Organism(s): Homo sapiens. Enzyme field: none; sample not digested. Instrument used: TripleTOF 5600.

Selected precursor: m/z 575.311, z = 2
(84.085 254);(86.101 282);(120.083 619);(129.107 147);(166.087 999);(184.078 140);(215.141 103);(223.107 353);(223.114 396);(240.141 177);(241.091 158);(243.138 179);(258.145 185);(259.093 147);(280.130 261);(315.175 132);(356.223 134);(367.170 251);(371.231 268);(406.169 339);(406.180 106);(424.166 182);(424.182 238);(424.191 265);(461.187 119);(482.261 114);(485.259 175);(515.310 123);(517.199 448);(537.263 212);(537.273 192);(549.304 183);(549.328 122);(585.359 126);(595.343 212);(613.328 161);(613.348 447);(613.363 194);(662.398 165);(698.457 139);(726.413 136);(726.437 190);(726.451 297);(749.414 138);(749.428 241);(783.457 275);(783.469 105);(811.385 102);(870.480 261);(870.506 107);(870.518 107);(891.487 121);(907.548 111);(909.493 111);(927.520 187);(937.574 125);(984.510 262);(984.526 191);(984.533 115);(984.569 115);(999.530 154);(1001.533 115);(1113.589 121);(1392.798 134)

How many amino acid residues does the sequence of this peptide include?
The peptide is 11 residues long.

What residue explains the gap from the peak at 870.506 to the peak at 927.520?
Taking the difference yields 57.014, in agreement with glycine (G), residue mass 57.021.

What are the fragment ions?
120.083: immonium F, 166.087: y1+, 223.107: y2+, 258.145: b2+, 280.130: y3+, 371.231: b3+, 406.169: y5-H2O+, 424.182: y5+, 482.261: b4-H2O+, 485.259: int(EIEL), 537.263: y6+, 585.359: a5+, 595.343: b5-H2O+, 613.363: b5+, 726.437: b6+, 783.457: b7+, 870.506: b8+, 909.493: b9-H2O+, 927.520: b9+, 984.533: b10+

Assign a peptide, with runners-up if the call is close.
KEIELIGSGGF
Estimated confidence: 99%

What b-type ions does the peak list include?
b2, b3, b5, b6, b7, b8, b9 and b10.